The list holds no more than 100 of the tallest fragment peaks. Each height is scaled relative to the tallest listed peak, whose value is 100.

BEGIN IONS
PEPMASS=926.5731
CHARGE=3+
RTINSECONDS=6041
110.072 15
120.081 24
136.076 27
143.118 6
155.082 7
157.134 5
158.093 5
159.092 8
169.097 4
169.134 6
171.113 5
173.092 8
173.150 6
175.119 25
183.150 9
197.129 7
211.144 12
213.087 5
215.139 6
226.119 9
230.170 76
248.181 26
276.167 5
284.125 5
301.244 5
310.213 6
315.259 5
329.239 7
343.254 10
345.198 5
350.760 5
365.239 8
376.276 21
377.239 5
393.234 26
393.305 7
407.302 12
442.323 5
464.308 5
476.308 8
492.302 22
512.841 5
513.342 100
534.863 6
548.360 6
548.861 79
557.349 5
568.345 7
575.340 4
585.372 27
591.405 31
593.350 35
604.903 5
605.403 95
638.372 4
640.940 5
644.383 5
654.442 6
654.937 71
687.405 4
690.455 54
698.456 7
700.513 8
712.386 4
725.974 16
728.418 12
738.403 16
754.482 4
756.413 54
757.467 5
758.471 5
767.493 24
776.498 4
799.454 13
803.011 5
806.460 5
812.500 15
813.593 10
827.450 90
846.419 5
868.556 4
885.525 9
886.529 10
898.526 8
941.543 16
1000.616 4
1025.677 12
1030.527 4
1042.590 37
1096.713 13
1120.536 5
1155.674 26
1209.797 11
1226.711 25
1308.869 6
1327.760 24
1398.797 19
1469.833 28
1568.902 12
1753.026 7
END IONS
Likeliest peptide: [+229.1629]-IK[+229.1629]LPDAIVAATALTENLPLVTR
ID confidence: 99%
Alternative assignments: none
Precursor error: +5.1 ppm
Backbone bonds with an ion: 18 of 21
Source protein: Ribonuclease VapC (sepT2, Q71MI7)
Location: 86-107
Observed mass: 2776.697 Da
Order not fixed by the main ion series: P4-D5, P18-V20
Marked peaks:
| m/z | ion |
|---|---|
| 175.119 | y1 |
| 276.167 | y2 |
| 585.372 | y5 |
| 698.456 | y6 |
| 812.500 | y7 |
| 941.543 | y8 |
| 1042.590 | y9 |
| 1155.674 | y10 |
| 1226.711 | y11 |
| 1327.760 | y12 |
| 1398.797 | y13 |
| 1469.833 | y14 |
| 1568.902 | y15 |
| 1753.026 | y17 |
| 343.254 | b1 |
| 700.513 | b2 |
| 350.760 | b2++ |
| 813.593 | b3 |
| 407.302 | b3++ |
| 1025.677 | b5 |
| 513.342 | b5++ |
| 1096.713 | b6 |
| 548.861 | b6++ |
| 1209.797 | b7 |
| 605.403 | b7++ |
| 1308.869 | b8 |
| 654.937 | b8++ |
| 690.455 | b9++ |
| 725.974 | b10++ |
| 776.498 | b11++ |
| 868.556 | b13++ |
| 158.093 | y1-NH3 |
| 568.345 | y5-NH3 |
| 767.493 | b11-H2O++ |
| 803.011 | b12-H2O++ |
| 315.259 | a1 |
| 143.118 | int. VA-CO |
| 155.082 | int. AT-H2O |
| 171.113 | int. VA |
| 173.092 | int. AT |
| 183.150 | int. LP-CO |
| 197.129 | int. LT-H2O |
| 211.144 | int. LP |
| 213.087 | int. PD |
| 215.139 | int. LT |
| 284.125 | int. PDA |
| 310.213 | int. PLV |
| 230.170 | cleaved tag |

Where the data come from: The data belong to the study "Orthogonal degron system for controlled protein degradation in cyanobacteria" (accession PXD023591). Biological source: Synechococcus elongatus PCC 7942 = FACHB-805. Acetone precipitation, TFE-assisted reduction/alkylation, trypsin/LysC digestion, C18 StageTip cleanup, TMT labelling and pooling; nanoLC C18 125-min gradient on Q Exactive HF-X, top-15 HCD DDA. Sample details: strain: PCC 7942; method: TMT labelling, nanoLC-MS/MS Q Exactive HF-X, HCD DDA; mixed conditions: uninduced, 2 h induced, 4 h induced degron system (3 replicates each). The proteins underwent trypsin digestion.